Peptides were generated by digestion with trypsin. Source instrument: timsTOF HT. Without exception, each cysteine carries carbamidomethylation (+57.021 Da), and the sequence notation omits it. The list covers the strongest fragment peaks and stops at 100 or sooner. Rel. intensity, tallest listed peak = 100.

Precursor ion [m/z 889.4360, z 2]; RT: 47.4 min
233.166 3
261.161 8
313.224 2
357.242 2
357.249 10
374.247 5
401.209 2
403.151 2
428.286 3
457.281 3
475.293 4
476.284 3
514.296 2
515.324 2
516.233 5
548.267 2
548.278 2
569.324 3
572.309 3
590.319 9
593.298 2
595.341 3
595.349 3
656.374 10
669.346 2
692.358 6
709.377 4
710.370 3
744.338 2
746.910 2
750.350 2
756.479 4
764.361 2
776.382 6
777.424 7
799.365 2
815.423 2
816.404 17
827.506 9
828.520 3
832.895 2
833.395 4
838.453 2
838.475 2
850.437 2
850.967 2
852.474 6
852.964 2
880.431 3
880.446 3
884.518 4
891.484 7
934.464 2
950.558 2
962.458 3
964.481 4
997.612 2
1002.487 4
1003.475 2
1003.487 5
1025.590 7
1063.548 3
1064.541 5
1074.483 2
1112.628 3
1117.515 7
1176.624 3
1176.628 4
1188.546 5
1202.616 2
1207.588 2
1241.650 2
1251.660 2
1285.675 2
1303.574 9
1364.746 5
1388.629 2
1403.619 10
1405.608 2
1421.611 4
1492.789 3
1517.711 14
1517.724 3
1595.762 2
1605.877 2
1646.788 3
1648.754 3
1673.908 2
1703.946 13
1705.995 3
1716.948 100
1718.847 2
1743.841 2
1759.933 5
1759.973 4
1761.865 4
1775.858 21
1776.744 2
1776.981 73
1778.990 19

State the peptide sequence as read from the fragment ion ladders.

A neutral mass of 1776.857 Da follows from the precursor at m/z 889.4360 with charge 2+.

Take water plus a proton (19.018) as the start and read the y series from the C-terminus:
y(n) 357.249: +338.231 = residues left unassigned
y(n) 428.286: +71.037 = A
y(n) 656.374: +228.088 = perhaps M + P, or N + N (order unknown)
y(n) 816.404: +160.030 = C(+57.02)
y(n) 1002.487: +186.083 = W
y(n) 1117.515: +115.028 = D
y(n) 1188.546: +71.031 = A
y(n) 1303.574: +115.028 = D
y(n) 1517.711: +214.137 = perhaps L/I + T (order unknown)
Remaining mass between the last y ion and MH+: 260.15 = perhaps F + L/I (order unknown)

b ladder (N-terminus first), start = proton (1.007):
b2 261.161: +260.154 = perhaps F + L/I (order unknown)
b3 374.247: +113.086 = L/I
b4 475.293: +101.046 = T
b5 590.319: +115.026 = D
b(n) 776.382: +186.063 = perhaps W, or A + D, or E + G (order unknown)
b(n) 962.458: +186.076 = W
b(n) 1421.611: +459.153 = residues left unassigned
The gap from the last b ion to the whole peptide (MH+, less water) is 338.24, which corresponds to residues left unassigned

Sequence with mass gaps: <260.154>LTDADWC<228.088>A<338.231>. I and L are not distinguished.

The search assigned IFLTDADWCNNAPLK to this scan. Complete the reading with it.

- IF: calculated 260.152, observed 260.154
- NN: calculated 228.086, observed 228.088
- PLK: calculated 338.232, observed 338.231
Calculated mass 1776.851 Da; observed 1776.857 Da.

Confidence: firm, 99%
Marked peaks:
357.249  y3
428.286  y4
656.374  y6
816.404  y7
1002.487  y8
1117.515  y9
1188.546  y10
1303.574  y11
1517.711  y13
832.895  y14++
261.161  b2
374.247  b3
475.293  b4
590.319  b5
776.382  b7
962.458  b8
1421.611  b12
799.365  y7-NH3
750.350  y13-H2O++
1646.788  y14-H2O
457.281  b4-H2O
572.309  b5-H2O
1403.619  b12-H2O
233.166  a2
934.464  a8
880.431  precursor-H2O++